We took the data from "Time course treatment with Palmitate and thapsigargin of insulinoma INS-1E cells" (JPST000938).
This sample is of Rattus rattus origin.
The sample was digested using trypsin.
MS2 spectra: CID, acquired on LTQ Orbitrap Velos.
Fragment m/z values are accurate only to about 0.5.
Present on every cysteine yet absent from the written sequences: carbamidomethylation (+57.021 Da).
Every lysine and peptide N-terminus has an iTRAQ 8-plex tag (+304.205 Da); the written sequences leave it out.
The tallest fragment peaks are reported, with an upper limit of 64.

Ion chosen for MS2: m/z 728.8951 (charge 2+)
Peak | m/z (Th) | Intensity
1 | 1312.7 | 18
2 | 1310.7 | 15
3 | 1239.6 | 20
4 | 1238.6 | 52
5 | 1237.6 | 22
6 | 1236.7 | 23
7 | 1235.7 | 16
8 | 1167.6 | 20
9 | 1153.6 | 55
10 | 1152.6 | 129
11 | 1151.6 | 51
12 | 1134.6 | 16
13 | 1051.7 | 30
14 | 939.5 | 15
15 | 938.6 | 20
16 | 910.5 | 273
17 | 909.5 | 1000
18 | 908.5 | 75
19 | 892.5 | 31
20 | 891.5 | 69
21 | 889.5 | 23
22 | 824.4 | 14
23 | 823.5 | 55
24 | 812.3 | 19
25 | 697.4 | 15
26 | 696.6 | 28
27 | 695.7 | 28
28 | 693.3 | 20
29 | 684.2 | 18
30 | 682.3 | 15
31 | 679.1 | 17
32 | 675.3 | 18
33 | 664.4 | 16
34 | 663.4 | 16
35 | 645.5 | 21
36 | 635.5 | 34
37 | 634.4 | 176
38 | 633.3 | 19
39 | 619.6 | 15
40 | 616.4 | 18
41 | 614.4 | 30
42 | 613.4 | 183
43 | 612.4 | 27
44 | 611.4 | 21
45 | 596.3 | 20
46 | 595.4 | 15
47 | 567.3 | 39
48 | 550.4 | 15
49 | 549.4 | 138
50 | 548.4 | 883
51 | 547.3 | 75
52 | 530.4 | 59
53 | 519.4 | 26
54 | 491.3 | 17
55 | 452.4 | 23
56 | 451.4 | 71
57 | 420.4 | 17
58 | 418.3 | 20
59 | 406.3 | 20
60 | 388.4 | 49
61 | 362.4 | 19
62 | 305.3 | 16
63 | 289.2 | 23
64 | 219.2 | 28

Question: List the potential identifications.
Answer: TLDCDPK
Match confidence: near certain

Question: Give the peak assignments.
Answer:
b1 406.3
y1 451.4
y1 isotope 452.4
b2 519.4
y2-H2O 530.4
y2 548.4
y2 isotope 549.4
b3 634.4
b3 isotope 635.5
y3-H2O 645.5
y4 823.5
y4 isotope 824.4
b5-H2O 891.5
b5-H2O isotope 892.5
b5 909.5
b5 isotope 910.5
y6 1051.7

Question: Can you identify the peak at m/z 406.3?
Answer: m/z: 406.3 | Ion: b1 | Description: the first residue (T), charge 1+